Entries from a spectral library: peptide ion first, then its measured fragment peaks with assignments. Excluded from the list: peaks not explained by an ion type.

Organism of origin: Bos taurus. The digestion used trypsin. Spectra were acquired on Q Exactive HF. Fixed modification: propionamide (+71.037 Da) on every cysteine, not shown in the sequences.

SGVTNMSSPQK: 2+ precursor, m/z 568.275
84.0814 23 imm(K-NH3)
129.1026 39 y1-H2O
130.0864 16 y1-NH3
145.0610 29 b2
147.1128 34 y1
157.0972 14 int(GV)
201.1240 22 int(VT)
216.0971 19 int(TN)
226.1185 32 b3-H2O
244.1279 53 b3
258.1429 15 y2-NH3
345.1749 25 b4
372.2218 88 y3
459.2547 40 y4
546.2850 68 y5
677.3273 40 y6
791.3687 61 y7
892.4131 100 y8
Posterior probability: 99%

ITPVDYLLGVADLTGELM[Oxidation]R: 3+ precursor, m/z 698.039
175.1179 21 y1
187.1440 46 a2
201.1229 27 int(DL-CO)
215.1391 54 b2
229.1190 16 int(DL)
312.1549 43 int(PVD)
392.1786 22 int(DYL)
475.2163 25 int(PVDY)
502.2450 19 y9-H2O²⁺
557.3022 46 y5-CH4SO
588.2986 31 int(PVDYL)
621.3016 100 y5
658.3472 40 y6-CH4SO
701.3823 29 int(PVDYLL)
722.3480 91 y6
802.4271 22 b7
835.4326 30 y7
886.4550 20 y8-CH4SO
950.4559 51 y8
957.4960 25 y9-CH4SO
972.5421 30 b9
1021.4908 34 y9
1177.5759 23 y11
Posterior probability: 99%